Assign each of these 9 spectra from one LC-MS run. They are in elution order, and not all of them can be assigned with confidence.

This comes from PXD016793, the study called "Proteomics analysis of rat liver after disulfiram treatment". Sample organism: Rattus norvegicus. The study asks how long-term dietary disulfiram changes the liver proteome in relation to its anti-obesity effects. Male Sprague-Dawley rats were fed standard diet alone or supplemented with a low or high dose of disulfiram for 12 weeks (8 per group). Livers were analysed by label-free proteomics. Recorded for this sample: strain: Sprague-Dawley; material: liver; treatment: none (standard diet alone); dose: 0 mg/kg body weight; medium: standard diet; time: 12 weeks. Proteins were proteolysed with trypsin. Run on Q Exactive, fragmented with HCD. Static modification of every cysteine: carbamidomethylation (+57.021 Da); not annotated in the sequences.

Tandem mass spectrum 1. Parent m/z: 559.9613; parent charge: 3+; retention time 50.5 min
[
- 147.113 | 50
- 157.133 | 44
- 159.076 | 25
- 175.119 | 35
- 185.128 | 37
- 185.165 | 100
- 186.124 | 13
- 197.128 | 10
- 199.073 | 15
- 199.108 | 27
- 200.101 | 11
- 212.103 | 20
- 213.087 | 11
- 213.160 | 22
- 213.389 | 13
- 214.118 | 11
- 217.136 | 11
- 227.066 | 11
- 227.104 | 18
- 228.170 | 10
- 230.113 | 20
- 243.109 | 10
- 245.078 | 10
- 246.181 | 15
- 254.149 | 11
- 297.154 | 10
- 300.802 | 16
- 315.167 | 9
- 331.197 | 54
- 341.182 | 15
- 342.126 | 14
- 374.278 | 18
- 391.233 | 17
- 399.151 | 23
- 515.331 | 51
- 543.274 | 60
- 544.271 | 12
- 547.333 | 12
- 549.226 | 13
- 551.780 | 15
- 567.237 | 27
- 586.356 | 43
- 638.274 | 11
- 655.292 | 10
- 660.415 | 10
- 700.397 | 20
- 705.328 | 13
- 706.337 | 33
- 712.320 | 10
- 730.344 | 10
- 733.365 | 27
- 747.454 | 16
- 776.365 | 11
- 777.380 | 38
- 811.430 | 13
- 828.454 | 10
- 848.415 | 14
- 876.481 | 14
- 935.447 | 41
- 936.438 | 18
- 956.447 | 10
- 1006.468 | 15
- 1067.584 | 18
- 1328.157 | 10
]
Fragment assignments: y1 (147.11); a2 (185.17); b2 (213.16); y2-H2O (228.17); y2 (246.18); internal GPAA (297.15); internal PDK (341.18); internal PED (342.13); y3 (374.28); internal PEDG (399.15); internal PEDGPA (567.24); y5 (586.36); y6 (700.40); y14^2+ (733.37); y7-NH3 (811.43); y7 (828.45); y10 (1067.58)
Shortlist:
  VIPEDGPAAQNPDKVK | 90%
Observed mass: 1676.862 Da

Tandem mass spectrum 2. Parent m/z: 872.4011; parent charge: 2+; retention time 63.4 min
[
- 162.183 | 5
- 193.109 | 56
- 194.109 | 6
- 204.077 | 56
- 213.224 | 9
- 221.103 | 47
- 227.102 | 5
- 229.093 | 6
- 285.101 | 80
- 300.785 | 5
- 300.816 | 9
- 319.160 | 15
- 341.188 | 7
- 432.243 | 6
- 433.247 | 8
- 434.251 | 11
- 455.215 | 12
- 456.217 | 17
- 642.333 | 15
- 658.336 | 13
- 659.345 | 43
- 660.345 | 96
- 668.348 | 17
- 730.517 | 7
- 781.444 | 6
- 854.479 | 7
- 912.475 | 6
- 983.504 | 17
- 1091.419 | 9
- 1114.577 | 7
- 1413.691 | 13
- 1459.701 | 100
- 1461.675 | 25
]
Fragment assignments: b2-CH4SO (221.10); b2 (285.10); y5 (668.35); y6 (781.44); y7 (912.48); y8 (983.50); y12 (1459.70)
Shortlist:
  HM(+15.99)PYTDAMIHEVQR | 90%
Observed mass: 1742.788 Da

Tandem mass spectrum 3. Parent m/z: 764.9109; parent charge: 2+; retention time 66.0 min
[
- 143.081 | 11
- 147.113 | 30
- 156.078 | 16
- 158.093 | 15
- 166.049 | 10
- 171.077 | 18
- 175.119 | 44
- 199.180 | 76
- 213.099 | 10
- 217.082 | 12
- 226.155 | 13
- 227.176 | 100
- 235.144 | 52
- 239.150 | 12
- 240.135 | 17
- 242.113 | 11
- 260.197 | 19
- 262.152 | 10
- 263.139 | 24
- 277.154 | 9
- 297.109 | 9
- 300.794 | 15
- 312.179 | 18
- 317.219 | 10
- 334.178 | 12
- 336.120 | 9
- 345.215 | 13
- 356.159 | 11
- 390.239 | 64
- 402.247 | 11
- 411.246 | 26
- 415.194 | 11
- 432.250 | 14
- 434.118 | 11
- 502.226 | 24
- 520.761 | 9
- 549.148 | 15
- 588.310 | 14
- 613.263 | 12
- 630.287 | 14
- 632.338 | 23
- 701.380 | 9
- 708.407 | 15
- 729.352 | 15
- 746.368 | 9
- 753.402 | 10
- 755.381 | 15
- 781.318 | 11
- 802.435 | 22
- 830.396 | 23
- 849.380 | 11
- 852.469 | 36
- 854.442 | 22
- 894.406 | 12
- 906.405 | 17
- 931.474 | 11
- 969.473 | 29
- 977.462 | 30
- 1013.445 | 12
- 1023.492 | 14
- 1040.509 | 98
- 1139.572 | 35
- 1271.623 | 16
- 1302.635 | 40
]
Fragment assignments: y1 (147.11); a2 (199.18); internal DT (217.08); b2 (227.18); internal YV-CO (235.14); y2 (260.20); internal YV (263.14); internal LY (277.15); internal YVA (334.18); b3 (390.24); y9^2+ (520.76); y6 (753.40); y7 (854.44); y8 (969.47); y9-NH3 (1023.49); y9 (1040.51); y10 (1139.57); y11 (1302.64)
Shortlist:
  LLYVADTNNHQIK | 99%
Protein: NHL repeat containing 2 (Nhlrc2, A0ABK0M4I3) | Protein's organism: Rattus norvegicus | Observed mass: 1527.807 Da

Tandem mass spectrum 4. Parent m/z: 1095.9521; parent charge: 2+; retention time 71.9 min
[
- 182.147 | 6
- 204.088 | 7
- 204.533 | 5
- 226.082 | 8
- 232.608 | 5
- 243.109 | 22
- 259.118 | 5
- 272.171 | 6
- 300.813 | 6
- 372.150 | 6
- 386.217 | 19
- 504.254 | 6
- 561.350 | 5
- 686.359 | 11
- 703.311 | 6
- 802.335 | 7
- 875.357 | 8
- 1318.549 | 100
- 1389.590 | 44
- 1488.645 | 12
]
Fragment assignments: b2-NH3 (226.08); b2 (243.11); y2 (272.17); b3 (372.15); y3 (386.22); y6 (703.31); b7 (802.34); y8 (875.36); y12 (1318.55); y13 (1389.59); y14 (1488.65)
Shortlist:
  NQEDSEVAPSCVGDMADNPR | 90%
Observed mass: 2189.890 Da

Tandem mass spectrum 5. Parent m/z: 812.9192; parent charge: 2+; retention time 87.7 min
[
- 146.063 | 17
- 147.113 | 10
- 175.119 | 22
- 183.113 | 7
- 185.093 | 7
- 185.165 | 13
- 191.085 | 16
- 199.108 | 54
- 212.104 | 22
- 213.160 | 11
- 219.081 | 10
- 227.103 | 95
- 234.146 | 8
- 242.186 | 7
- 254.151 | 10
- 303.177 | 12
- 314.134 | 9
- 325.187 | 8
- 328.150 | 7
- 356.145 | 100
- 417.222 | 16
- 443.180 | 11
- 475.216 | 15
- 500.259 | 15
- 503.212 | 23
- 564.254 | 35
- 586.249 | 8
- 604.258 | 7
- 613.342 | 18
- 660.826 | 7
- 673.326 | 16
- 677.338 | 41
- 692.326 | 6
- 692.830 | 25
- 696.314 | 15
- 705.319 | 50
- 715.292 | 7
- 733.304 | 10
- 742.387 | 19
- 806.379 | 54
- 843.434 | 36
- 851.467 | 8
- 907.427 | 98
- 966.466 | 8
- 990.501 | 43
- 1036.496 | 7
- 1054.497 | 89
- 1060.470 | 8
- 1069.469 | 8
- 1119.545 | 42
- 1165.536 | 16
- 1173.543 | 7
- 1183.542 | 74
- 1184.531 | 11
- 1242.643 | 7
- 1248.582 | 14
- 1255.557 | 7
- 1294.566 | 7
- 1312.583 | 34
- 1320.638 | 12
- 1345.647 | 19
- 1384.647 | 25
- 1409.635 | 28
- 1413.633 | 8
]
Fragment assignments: y1 (147.11); y2 (234.15); b2 (242.19); y12^2+ (692.33)
Shortlist:
  KIPNIEM(+15.99)SDLSFSK | 50%
  M(+15.99)TQRSSVTIKSGGTR | 5%
Observed mass: 1623.824 Da

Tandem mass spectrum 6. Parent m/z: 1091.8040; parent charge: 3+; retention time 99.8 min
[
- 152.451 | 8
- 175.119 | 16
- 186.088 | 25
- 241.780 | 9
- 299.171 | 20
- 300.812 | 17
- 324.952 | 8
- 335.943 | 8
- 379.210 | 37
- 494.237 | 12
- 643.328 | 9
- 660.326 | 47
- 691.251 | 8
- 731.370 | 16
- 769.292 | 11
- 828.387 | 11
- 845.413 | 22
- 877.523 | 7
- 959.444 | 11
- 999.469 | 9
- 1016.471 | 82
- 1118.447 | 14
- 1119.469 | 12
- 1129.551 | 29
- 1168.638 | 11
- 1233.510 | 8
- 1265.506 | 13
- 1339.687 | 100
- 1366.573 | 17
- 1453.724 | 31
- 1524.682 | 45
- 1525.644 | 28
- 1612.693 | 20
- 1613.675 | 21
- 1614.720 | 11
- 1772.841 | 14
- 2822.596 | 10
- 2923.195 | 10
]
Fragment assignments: y1 (175.12); y3 (379.21); y4 (494.24); y6 (769.29); y9 (1118.45); y10 (1265.51); y11 (1366.57); b14 (1612.69)
Shortlist:
  SSEERDLIESSSYEHGTTFSYVCDDGFR | 90%
Observed mass: 3272.390 Da
Likely co-fragmented peptide: GQILTM(+15.99)ANPIIGNGGAPDTTAR/2 at m/z 1092.56, with b2 (186.09); b3 (299.17); y6 (660.33); b7 (731.37); b8 (845.41); y11 (1016.47); y12 (1129.55); b11 (1168.64); y14 (1339.69)

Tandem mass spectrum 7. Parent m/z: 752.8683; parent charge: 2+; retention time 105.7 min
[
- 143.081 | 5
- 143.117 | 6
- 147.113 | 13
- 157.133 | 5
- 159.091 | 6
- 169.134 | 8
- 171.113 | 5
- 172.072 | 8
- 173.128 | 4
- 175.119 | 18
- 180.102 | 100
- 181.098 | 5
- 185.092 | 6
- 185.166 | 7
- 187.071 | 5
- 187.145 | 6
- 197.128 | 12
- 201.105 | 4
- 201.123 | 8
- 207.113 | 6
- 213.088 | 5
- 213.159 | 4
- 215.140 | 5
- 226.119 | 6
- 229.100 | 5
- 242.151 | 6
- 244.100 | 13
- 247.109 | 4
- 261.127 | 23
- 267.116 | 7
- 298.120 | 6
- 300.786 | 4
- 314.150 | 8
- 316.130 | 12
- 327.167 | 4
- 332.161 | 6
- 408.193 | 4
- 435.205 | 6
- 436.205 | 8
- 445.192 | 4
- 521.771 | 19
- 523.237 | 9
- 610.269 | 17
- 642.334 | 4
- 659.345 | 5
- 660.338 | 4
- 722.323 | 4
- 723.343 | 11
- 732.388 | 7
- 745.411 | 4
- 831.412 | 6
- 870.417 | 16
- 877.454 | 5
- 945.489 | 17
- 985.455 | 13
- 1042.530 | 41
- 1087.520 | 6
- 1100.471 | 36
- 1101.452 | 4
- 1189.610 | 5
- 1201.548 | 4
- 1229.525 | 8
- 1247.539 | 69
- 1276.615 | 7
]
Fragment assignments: y1 (175.12); a2 (201.11); b2 (229.10); b3-H2O (298.12); internal PSF-H2O (314.15); b3 (316.13); internal PSF (332.16); b4-H2O (445.19); y9^2+ (521.77); y7-NH3 (831.41); y8 (945.49); y9 (1042.53); y10 (1189.61); b11 (1201.55); y11 (1276.62)
Shortlist:
  MPSFPPNYGLPER | 99%
Protein: NADH dehydrogenase [ubiquinone] 1 beta subcomplex subunit 7 (Ndufb7, D3ZLT1) | Protein's organism: Rattus norvegicus | Observed mass: 1503.722 Da

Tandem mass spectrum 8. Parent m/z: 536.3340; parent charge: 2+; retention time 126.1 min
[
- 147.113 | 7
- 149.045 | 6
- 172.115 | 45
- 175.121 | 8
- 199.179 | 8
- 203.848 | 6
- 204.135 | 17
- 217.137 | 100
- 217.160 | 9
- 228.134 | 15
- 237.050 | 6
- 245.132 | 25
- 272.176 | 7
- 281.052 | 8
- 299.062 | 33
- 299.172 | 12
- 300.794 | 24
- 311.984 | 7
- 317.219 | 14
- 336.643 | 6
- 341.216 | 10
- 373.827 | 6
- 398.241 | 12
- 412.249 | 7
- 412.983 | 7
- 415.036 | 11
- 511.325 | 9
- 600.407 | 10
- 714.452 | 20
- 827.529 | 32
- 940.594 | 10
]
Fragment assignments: y1 (147.11); y2 (204.14); a2 (217.14); internal IN (228.13); b2 (245.13); internal NLA (299.17); y3 (317.22); internal IIN (341.22); internal NLAV (398.24); y6 (600.41); y7 (714.45); y8 (827.53)
Shortlist:
  MIINLAVLGK | 99%
Observed mass: 1070.653 Da

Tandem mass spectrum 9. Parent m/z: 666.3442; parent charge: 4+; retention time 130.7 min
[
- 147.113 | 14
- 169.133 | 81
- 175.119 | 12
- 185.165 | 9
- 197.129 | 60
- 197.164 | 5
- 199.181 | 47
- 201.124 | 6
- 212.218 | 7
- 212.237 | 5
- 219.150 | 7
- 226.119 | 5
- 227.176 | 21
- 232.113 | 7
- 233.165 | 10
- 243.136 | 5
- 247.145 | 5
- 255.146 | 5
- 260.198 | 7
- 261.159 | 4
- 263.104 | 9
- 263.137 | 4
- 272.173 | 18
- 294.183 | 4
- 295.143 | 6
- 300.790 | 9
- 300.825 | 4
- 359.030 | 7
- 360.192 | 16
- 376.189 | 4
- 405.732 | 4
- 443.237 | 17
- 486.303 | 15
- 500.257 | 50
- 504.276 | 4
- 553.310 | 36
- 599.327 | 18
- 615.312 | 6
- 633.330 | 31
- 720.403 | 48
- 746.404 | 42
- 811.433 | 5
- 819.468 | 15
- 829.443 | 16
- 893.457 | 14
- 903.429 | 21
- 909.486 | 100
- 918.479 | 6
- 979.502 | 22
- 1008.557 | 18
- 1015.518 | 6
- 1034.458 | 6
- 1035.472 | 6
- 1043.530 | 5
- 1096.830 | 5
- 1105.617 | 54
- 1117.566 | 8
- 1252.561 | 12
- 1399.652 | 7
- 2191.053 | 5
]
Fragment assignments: y1 (175.12); y2-NH3 (255.15); y2 (272.17); internal LFD (376.19); y4 (486.30); b4 (504.28); b15^3+ (615.31); b5 (633.33); y6 (720.40); b7-H2O (811.43); y7 (819.47); b7 (829.44); y8 (979.50); b17^2+ (1015.52); b9 (1043.53)
Shortlist:
  KLFDEPVVDKDLFHCVSFTIPR | 90%
Observed mass: 2661.348 Da
Likely co-fragmented peptide: RLDM(+15.99)ELEMAFFVGPGNR/3 at m/z 666.66, with y4 (443.24); y5 (500.26); y6 (599.33); y8 (893.46); b7 (903.43); b8 (1034.46); b10 (1252.56)